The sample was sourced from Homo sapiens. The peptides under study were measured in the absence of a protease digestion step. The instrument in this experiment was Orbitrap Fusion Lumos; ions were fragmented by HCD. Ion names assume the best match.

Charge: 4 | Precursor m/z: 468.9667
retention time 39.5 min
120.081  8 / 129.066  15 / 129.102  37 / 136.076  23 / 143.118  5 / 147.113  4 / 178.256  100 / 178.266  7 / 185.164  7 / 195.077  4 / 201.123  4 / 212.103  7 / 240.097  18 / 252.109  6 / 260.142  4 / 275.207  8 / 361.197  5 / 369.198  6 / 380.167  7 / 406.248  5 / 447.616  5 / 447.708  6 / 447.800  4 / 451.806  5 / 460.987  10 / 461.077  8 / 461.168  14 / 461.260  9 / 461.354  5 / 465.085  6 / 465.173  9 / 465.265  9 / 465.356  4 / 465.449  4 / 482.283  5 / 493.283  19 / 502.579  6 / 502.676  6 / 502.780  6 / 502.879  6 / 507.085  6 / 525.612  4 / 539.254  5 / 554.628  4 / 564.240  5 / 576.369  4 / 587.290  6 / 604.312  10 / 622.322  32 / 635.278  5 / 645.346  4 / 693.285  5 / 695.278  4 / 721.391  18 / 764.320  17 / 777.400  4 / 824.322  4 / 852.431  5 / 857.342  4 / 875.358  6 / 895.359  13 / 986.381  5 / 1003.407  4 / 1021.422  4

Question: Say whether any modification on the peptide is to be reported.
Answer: None to report.

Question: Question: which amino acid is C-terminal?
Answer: K (lysine).

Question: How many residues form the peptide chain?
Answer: A total of 15 residues.

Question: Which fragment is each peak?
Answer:
y1 +K	147.113
y2 +K	275.207
y3 +M	406.248
y4 +S	493.283
y5 +E	622.322
y6 +V	721.391
y6^2	361.197
y7 +M	852.431
y13^3	539.254
b8	1021.422
y1-18	129.102
y5-18	604.312
b2-18	240.097
b7-17	875.358
b8-18	1003.407
internal ERYD	564.240
immonium Y	136.076

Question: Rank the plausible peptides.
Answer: EQAERYDEMVESMKK [99%]

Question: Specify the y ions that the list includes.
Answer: y1, y2, y3, y4, y5, y6, y7 and y13.

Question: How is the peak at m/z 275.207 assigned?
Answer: At m/z 275.207: y2, corresponding to the last 2 residues (KK), charge 1+.

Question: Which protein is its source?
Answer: 14-3-3 protein epsilon (YWHAE, P62258), residues 15 to 29.

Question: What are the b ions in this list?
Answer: b8.